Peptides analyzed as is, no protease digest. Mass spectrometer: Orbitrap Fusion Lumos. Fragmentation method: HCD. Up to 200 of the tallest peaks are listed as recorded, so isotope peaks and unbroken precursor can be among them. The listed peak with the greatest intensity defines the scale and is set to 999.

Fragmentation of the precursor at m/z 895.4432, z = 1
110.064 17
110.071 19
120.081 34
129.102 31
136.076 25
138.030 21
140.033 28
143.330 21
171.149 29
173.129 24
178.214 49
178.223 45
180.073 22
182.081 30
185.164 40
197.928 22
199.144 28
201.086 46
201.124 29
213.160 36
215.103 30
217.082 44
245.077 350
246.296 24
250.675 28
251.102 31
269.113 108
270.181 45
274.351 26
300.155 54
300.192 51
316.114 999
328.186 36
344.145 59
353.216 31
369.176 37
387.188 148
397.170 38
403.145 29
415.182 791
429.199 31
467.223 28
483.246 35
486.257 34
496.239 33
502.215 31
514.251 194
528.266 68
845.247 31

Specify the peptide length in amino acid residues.
It has 8 residues.

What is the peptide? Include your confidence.
- DEAVVLSY | very strong, 99%

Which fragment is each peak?
ion	m/z
y1	182.08
y2	269.11
b2	245.08
b3	316.11
b4	415.18
b5	514.25
y2-H2O	251.10
b4-H2O	397.17
b5-H2O	496.24
a2	217.08
a4	387.19
a5	486.26
int. VV-CO	171.15
int. LS-CO	173.13
int. VL-CO	185.16
int. VV	199.14
int. EA	201.09
int. LS	201.12
int. VL	213.16
int. AVV	270.18
int. EAV	300.16
int. VLS	300.19
immonium Y	136.08

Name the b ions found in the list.
b2, b3, b4 and b5.

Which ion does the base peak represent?
The peak at m/z 316.114 is the ion b3, which here means the first 3 residues (DEA), charge 1+.